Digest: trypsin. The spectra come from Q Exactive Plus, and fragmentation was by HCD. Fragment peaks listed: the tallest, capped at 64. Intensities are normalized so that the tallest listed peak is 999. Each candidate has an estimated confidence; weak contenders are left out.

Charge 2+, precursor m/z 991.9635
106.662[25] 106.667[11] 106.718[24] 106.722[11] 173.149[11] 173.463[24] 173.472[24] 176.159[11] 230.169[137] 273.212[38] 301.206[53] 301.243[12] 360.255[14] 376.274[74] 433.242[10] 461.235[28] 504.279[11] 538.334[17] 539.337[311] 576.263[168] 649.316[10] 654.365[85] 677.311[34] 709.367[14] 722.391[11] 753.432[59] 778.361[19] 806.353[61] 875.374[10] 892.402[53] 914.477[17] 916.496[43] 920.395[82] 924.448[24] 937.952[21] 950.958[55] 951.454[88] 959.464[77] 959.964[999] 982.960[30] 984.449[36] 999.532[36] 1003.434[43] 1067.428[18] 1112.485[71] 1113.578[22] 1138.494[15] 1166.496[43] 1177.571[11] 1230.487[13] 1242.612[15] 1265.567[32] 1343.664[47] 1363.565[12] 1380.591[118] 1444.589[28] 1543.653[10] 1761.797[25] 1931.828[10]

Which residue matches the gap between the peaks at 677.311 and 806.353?
The gap equals 129.042 and corresponds to glutamate (E), which has a residue mass of 129.043.

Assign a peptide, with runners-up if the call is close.
(tmt)-AC(cam)DTENM(ox)YVDYK(tmt)
Chance of being right: 99%
Alternatives: none close

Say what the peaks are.
ion	m/z
precursor-CH4SO^2	959.964
y2	539.337
b3	576.263
cleaved tag	230.169
b10-CH4SO	1380.591
y3	654.365
b6	920.395
y1	376.274
b5	806.353
y4	753.432
a6	892.402
b1	301.206
y9-CH4SO	1343.664
y5	916.496
b8-CH4SO	1166.496
b7-CH4SO	1003.434
a1	273.212
y6-CH4SO	999.532
b4	677.311
b9-CH4SO	1265.567
precursor-H2O^2	982.960
b10	1444.589
b2	461.235
y7-CH4SO	1113.578
a5	778.361
b7	1067.428
y8-CH4SO	1242.612
b8	1230.487
y7	1177.571
b11-CH4SO	1543.653
a4	649.316
a2	433.242

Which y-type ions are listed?
y1, y2, y3, y4, y5 and y7.

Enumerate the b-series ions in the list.
b1, b2, b3, b4, b5, b6, b7, b8 and b10.

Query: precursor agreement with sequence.
Using the theoretical m/z of 991.9656, one obtains an error of -2.1 ppm.

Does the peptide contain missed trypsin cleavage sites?
Zero.